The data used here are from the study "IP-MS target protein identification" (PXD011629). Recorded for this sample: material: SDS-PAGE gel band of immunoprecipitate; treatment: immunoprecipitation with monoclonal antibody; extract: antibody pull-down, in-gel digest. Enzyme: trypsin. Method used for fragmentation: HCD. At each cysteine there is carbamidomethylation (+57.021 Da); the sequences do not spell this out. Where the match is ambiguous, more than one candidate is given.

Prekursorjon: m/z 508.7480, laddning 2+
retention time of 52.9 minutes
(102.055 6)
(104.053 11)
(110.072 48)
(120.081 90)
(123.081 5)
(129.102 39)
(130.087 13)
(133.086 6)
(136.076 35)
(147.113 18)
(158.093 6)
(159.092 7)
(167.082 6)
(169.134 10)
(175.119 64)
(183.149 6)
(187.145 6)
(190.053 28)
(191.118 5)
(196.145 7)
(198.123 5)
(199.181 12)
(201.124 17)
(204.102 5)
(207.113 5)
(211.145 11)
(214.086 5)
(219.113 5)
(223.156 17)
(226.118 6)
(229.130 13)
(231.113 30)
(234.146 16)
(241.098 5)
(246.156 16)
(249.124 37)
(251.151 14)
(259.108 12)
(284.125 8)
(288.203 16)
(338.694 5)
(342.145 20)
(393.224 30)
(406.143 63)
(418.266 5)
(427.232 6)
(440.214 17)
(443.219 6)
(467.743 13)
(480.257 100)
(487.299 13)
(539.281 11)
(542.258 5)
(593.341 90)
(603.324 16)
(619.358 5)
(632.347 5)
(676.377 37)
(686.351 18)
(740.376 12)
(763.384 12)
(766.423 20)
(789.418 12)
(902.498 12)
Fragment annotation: y1 at 175.119; y2 at 246.156; y3 at 393.224; y4 at 480.257; y5 at 593.341; y6 at 740.376; y1-NH3 at 158.093; y2-NH3 at 229.130; y6-CH4SO at 676.377; b2-H2O at 259.108; b3-H2O at 406.143; a1 at 102.055; a2 at 249.124; internal FA-CO at 191.118; internal LS at 201.124; internal FA at 219.113; immonium M at 104.053; immonium F at 120.081
Sequence: EFM(+15.99)LSFAR
Posterior probability: 99%
Other candidates: n/a
Modifications: oxidation on M3; Chemical formula: C46H69N11O13S; Precursor error: +1.7 ppm; Cleavages seen: 6 of 7; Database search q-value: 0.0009; Observed mass: 1015.481 Da